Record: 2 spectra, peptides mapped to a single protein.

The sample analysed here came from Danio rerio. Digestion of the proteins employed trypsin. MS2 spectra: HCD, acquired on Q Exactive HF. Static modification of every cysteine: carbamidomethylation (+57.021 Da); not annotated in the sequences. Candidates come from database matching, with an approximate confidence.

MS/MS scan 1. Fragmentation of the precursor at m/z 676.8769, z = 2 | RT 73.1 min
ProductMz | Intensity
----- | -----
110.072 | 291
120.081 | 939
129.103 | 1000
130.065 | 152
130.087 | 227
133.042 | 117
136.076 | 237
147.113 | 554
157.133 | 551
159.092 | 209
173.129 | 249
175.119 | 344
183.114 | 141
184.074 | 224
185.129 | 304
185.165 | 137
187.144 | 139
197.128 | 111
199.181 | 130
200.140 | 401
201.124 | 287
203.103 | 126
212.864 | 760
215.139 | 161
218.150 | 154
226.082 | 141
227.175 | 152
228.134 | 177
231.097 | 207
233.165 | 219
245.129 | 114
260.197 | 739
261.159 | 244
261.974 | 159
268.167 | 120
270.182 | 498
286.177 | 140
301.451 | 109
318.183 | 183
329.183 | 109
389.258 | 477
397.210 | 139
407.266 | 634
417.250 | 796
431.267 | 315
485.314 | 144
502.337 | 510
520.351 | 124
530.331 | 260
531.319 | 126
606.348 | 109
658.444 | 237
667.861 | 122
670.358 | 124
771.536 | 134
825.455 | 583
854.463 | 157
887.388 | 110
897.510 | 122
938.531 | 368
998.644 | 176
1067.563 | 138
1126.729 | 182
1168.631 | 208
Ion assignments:
147.113  y1 +K
218.150  y2 +A
531.319  y5 +IAE
825.455  y7 +FF
938.531  y8 +L
1067.563  y9 +E
1168.631  y10 +T
185.129  b2 +AL
286.177  b3 +T
129.103  y1-H2O
130.087  y1-NH3
200.140  y2-H2O
201.124  y2-NH3
329.183  y3-H2O
268.167  b3-H2O
397.210  b4-H2O
157.133  a2
667.861  precursor-H2O++
120.081  imm. F
Match: ALTELFFIAEAK, probability 99%

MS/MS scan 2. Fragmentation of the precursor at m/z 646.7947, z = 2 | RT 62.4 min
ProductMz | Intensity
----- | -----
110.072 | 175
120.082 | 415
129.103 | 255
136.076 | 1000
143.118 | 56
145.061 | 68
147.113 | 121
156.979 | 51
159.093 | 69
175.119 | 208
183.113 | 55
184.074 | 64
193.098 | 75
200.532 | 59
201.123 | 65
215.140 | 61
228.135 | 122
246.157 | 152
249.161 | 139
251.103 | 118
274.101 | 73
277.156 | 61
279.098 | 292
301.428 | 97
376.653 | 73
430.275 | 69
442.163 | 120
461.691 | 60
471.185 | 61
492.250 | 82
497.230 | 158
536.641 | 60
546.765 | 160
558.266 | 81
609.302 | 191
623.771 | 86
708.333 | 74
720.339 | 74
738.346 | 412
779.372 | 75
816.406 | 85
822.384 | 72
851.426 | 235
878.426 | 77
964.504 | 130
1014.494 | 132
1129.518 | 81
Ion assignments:
175.119  y1 +R
246.157  y2 +A
609.302  y5 +FTD
738.346  y6 +E
851.426  y7 +L
1014.494  y8 +Y
1129.518  y9 +D
279.098  b2 +YD
442.163  b3 +Y
720.339  y6-H2O
251.103  a2
249.161  internal YL-CO
277.156  internal YL
120.082  imm. F
136.076  imm. Y
Match: YDYLEFTDAR, probability 99%

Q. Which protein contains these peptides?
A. Zinc finger ZZ-type and EF-hand domain-containing protein 1 isoform X1 (zzef1, A0A8M9P8V5).